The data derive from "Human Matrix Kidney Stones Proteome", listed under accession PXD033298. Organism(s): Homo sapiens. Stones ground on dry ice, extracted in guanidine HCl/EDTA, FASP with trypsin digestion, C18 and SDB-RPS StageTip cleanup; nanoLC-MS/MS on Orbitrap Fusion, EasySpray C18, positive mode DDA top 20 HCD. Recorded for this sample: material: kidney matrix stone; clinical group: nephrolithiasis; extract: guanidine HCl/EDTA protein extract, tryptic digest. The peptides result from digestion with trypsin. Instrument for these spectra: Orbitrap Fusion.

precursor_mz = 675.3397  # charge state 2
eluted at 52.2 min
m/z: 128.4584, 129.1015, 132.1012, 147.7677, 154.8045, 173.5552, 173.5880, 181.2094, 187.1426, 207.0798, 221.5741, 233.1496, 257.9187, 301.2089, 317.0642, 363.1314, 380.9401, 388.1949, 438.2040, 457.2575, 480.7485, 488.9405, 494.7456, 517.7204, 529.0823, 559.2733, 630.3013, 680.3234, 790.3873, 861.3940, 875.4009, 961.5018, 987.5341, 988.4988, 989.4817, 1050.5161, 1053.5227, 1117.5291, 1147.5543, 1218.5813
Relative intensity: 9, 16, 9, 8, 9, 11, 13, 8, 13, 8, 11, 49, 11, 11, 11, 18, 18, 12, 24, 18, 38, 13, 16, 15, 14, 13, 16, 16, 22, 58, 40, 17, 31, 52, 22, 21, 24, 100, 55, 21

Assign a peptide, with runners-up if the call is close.
1. M(+15.99)SQLERNIETI (98%)

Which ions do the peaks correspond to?
1117.5291,b9
233.1496,y2
875.4009,b7
987.5341,y8
438.2040,b7^2
1053.5227,b9-CH4SO
1218.5813,b10
363.1314,b3
457.2575,y4-H2O
494.7456,b8^2
559.2733,b9^2
132.1012,y1
207.0798,a2